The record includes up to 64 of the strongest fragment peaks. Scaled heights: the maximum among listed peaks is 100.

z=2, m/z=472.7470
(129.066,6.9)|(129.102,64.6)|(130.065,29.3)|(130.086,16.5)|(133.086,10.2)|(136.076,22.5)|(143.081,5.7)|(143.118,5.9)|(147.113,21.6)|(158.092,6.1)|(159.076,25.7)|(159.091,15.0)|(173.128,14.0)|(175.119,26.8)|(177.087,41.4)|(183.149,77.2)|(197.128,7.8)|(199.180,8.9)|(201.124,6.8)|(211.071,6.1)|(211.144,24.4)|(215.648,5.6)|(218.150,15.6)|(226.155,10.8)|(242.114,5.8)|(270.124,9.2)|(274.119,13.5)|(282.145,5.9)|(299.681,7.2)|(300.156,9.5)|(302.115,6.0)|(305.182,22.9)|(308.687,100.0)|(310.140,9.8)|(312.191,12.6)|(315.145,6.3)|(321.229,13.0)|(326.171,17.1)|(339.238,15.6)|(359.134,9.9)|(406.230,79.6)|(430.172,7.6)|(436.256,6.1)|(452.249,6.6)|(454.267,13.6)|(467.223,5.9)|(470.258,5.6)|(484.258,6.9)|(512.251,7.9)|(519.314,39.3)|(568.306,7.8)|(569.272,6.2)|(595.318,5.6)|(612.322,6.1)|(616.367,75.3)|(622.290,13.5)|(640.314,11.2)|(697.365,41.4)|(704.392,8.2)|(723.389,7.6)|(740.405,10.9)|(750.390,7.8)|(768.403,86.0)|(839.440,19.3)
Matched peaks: y2+ = 177.087 | b2+ = 226.155 | b3+ = 339.238 | b4+ = 454.267 | b6+ = 697.365 | b7+ = 768.403 | b8+ = 839.440 | y2-H2O+ = 159.076 | b3-H2O+ = 321.229 | b4-H2O+ = 436.256 | b7-H2O+ = 750.390 | a7+ = 740.405 | internal-WGA = 315.145 | internal-PID = 326.171 | internal-DWG = 359.134 | internal-DWGA = 430.172 | internal-PIDW = 512.251 | internal-PIDWG = 569.272 | Imm-W = 159.091
Possible peptides:
  KPIDWGAAS	99%
Modified residues: none; Molecular formula: C43H65N11O13; Calculated monoisotopic mass: 943.4763 Da; Precursor mass error: +3.3 ppm; Matched intensity: 30%; Backbone bonds with an ion: 6 of 8; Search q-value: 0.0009; Observed mass: 943.479 Da; Residues the ladder does not order: K1-P2, W5-G6

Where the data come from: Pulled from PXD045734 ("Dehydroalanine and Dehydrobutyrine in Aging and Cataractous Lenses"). The biological source of the sample is Homo sapiens. Conditions of this sample: material: lens fiber cells; extract: urea-insoluble fraction; lens region: outer nucleus. Proteins were proteolysed with trypsin. Spectra from Q Exactive, fragmentation method HCD.